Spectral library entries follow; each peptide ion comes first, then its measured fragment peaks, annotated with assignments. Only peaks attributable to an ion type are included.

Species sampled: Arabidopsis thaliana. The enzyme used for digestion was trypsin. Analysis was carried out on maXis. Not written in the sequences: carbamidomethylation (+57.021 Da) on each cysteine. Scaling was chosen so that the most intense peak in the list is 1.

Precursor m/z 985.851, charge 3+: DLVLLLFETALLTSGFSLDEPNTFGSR
229.118=0.07 <b(2)>
319.172=0.20 <y(3)>
328.187=0.22 <b(3)>
389.696=0.07 <y(7)²⁺>
441.270=0.33 <b(4)>
463.215=0.03 <FSLD internal>
466.241=0.11 <y(4)>
536.342=0.03 <b(5)-H2O>
554.354=0.43 <b(5)>
567.289=0.04 <y(5)>
568.270=0.03 <y(10)²⁺>
639.442=0.04 <a(6)>
667.439=0.47 <b(6)>
681.330=0.03 <y(6)>
685.325=0.04 <y(12)²⁺>
757.351=0.04 <y(14)²⁺>
761.357=0.03 <y(7)-NH3>
778.384=1.00 <y(7)>
798.871=0.03 <y(15)-H2O²⁺>
807.871=0.07 <y(15)²⁺>
814.509=0.20 <b(7)>
864.409=0.05 <y(16)²⁺>
907.424=0.25 <y(8)>
943.552=0.11 <b(8)>
1004.434=0.03 <y(9)-H2O>
1022.454=0.66 <y(9)>
1044.595=0.09 <b(9)>
1071.512=0.05 <y(20)²⁺>
1097.625=0.24 <b(10)-H2O>
1115.636=0.05 <b(10)>
1135.538=0.13 <y(10)>
1145.060=0.13 <y(21)²⁺>
1201.596=0.08 <y(22)²⁺>
1204.563=0.03 <y(11)-H2O>
1222.572=0.27 <y(11)>
1228.715=0.21 <b(11)>
1258.134=0.03 <y(23)²⁺>
1341.812=0.16 <b(12)>
1369.642=0.06 <y(12)>
1426.660=0.12 <y(13)>
1442.858=0.08 <b(13)>
1511.873=0.03 <b(14)-H2O>
1513.695=0.08 <y(14)>
1614.734=0.12 <y(15)>
1727.824=0.05 <y(16)>
How sure: very strong, 99%